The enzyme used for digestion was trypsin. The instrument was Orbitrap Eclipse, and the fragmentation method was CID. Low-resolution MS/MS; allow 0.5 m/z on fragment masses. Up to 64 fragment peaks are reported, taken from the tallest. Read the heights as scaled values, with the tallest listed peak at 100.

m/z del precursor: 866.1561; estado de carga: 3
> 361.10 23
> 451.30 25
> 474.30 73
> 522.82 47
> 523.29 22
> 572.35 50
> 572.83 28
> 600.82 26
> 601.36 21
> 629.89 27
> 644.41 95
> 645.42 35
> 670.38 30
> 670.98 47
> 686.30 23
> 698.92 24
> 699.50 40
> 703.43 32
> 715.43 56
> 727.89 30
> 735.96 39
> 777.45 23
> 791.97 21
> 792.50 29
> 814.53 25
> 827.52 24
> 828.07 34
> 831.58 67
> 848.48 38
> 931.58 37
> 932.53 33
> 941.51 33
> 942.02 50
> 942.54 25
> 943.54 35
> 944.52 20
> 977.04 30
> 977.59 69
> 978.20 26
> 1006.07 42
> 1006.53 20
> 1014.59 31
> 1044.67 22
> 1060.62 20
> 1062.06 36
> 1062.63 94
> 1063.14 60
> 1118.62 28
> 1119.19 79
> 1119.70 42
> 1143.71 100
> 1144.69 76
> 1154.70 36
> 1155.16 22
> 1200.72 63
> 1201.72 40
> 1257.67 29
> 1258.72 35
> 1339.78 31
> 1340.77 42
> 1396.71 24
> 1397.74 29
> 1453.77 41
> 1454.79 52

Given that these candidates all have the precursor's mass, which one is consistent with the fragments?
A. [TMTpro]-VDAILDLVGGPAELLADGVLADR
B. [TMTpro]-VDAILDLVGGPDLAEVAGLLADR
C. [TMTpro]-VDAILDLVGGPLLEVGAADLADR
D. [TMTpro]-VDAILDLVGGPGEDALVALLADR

The answer is [TMTpro]-VDAILDLVGGPDLAEVAGLLADR, option B.

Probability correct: 99%
Ion assignments: 361.10 -> y3 | 474.30 -> y4 | 572.35 -> b3-H2O or b8++ | 644.41 -> y6 | 645.42 -> y6 13C | 670.38 -> y13++ | 698.92 -> y14++ | 703.43 -> b4 | 715.43 -> y7 | 791.97 -> b13++ | 814.53 -> y8 | 827.52 -> b14++ | 931.58 -> b6 | 942.02 -> b16++ | 943.54 -> y9 | 944.52 -> y9 13C | 977.04 -> b17++ | 1014.59 -> y10 | 1044.67 -> b7 | 1062.06 -> b19++ | 1118.62 -> b20++ | 1143.71 -> b8 | 1144.69 -> b8 13C | 1200.72 -> b9 | 1201.72 -> b9 13C | 1257.67 -> b10 | 1339.78 -> y13 | 1396.71 -> y14 | 1453.77 -> y15